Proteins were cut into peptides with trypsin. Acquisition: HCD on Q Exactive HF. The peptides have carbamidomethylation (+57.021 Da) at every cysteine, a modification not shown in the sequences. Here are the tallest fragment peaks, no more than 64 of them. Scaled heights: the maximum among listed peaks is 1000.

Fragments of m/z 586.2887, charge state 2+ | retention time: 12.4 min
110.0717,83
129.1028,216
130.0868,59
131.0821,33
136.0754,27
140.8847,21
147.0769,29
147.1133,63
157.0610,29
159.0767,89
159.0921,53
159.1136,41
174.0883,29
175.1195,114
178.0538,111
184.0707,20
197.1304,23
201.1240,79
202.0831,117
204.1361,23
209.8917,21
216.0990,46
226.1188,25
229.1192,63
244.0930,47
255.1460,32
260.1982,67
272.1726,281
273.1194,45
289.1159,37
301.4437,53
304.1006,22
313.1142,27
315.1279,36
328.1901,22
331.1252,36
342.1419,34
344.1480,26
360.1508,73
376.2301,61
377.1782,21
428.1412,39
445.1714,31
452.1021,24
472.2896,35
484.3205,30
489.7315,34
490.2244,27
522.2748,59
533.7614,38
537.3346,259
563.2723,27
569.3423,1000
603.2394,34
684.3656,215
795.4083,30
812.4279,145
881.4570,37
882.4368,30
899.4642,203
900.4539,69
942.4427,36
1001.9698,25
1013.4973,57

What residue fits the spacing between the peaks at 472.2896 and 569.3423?
gap=97.0527; residue=proline (P); residue mass=97.0528

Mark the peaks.
175.1195 y1 +R
272.1726 y2 +P
472.2896 y4 +SL
569.3423 y5 +P
684.3656 y6 +D
812.4279 y7 +Q
899.4642 y8 +S
1013.4973 y9 +N
159.0767 b2 +AS
273.1194 b3 +N
360.1508 b4 +S
603.2394 b6 +QD
255.1460 y2-NH3
795.4083 y7-NH3
881.4570 y8-H2O
882.4368 y8-NH3
342.1419 b4-H2O
131.0821 a2
174.0883 int. SN-CO
184.0707 int. SN-H2O
201.1240 int. SL
202.0831 int. SN
216.0990 int. SQ
244.0930 int. QD
289.1159 int. SNS
313.1142 int. SQD-H2O
331.1252 int. SQD
445.1714 int. NSQD

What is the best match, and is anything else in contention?
ASNSQDPSLPR
Match probability: 0.99

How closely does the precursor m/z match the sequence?
Theoretical m/z 586.2887; mass error -0.1 ppm.